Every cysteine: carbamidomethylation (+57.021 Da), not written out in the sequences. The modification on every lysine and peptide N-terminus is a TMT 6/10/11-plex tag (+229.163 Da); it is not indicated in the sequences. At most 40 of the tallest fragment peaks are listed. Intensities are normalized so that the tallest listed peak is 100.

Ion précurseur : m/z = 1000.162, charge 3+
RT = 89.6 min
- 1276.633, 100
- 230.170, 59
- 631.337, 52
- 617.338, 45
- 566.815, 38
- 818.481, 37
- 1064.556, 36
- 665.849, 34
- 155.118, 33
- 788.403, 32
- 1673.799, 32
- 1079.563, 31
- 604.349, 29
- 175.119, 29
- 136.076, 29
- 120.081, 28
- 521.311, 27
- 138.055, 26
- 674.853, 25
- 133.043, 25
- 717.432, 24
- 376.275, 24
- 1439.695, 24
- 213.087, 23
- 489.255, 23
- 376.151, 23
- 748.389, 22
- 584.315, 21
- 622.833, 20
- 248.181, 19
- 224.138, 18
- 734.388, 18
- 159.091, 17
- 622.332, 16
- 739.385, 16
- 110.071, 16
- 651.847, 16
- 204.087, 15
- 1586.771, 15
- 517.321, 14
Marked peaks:
imm(F): 120.081
imm(C(cam)): 133.043
imm(Y): 136.076
imm(W): 159.091
y1: 175.119
internal PD: 213.087
cleaved tag: 230.170
internal YPD: 376.151
y3: 489.255
b3: 517.321
b4: 604.349
b5: 717.432
y6: 788.403
b6: 818.481
y8: 1064.556
y10: 1276.633
y11: 1439.695
y12: 1586.771
y13: 1673.799
Peptide call: STVSLTCM[+15.9949]VTSFYPDYIAVEWQR (fairly high)
Modifications: oxidation on M8 | Elemental formula: C132[13C]4H205N30[15N]O41S2 | Calculated mass: 2997.4455 Da | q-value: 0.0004

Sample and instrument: Sample species: Bos taurus. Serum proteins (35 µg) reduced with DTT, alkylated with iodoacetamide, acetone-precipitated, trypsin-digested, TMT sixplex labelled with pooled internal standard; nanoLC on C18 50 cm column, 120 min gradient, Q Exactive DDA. Protein digestion was performed with trypsin. The mass spectrometer used for acquisition was Q Exactive.